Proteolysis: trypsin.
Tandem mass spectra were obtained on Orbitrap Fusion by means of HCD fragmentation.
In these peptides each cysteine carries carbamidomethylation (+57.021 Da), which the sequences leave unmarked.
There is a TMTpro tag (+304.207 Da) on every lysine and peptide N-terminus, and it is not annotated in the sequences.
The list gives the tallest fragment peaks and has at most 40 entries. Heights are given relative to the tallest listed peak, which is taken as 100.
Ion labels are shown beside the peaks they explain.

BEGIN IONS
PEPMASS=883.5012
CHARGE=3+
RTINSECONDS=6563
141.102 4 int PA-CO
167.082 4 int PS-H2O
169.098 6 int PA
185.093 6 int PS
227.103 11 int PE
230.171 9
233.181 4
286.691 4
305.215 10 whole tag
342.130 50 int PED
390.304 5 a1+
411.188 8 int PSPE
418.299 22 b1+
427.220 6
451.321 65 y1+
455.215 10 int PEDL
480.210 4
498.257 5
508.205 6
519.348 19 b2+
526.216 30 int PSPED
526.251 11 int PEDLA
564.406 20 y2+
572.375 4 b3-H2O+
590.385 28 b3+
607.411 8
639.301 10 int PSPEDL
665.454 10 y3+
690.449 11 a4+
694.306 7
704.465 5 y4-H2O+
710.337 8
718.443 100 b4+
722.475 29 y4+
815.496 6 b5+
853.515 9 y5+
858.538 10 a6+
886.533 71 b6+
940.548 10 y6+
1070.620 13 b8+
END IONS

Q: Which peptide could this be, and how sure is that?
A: LTAQPAPSPEDLALSMGTIK
Match probability: 0.99
Not ruled out: none